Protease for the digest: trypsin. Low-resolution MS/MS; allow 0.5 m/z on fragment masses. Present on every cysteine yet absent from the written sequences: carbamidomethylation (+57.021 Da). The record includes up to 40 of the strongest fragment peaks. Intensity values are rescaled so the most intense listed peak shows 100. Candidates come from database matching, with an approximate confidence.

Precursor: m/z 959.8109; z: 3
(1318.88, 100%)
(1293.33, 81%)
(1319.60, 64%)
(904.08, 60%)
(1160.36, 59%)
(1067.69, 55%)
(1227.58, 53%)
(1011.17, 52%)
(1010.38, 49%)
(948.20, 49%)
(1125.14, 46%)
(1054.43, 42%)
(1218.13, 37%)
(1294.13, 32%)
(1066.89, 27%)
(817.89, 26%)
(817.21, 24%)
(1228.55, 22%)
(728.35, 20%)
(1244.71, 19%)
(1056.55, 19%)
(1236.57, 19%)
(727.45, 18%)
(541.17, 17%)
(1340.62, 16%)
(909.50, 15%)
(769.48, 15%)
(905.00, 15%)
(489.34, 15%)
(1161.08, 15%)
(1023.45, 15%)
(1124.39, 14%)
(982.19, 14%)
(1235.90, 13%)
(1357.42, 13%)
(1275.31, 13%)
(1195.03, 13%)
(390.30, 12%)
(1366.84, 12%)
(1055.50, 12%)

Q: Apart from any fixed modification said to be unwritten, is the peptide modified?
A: The answer is no.

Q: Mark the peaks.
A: 390.30 y3 +DQK | 489.34 y4 +V | 909.50 y7 +CFL | 1023.45 y8 +N | 1227.58 y10 +GF | 1340.62 y11 +I | 904.08 y15 2+ | 982.19 y16 2+ +R | 1010.38 y17 2+ +G | 1066.89 y18 2+ +L | 1124.39 y19 2+ +D | 1160.36 y20 2+ +A | 1275.31 y22 2+ +DD | 1318.88 y23 2+ +S | 769.48 b14 2+ | 1195.03 b21 2+ | 1244.71 b22 2+ +V | 541.17 b5-H2O | 728.35 b7-NH3 | 1054.43 b10-NH3 | 817.21 b15-H2O 2+ | 1235.90 b22-H2O 2+ | 1293.33 b23-H2O 2+ | 1357.42 b24-H2O 2+ | 1055.50 b10-NH3 M+1 | 1228.55 y10 M+1

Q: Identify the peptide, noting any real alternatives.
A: QISDDADLGRPQLQIGFNCFLVDQK, secure

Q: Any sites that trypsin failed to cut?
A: Missed sites: 0.

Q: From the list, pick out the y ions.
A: y3, y4, y7, y8, y10, y11, y15, y16, y17, y18, y19, y20, y22 and y23.

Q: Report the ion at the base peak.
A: That's y23 2+ at m/z 1318.88, in other words the last 23 residues (SDDADLGRPQLQIGFNCFLVDQK), charge 2+.

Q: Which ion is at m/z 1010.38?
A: The peak at m/z 1010.38 belongs to y17 2+, i.e. the last 17 residues (GRPQLQIGFNCFLVDQK), charge 2+.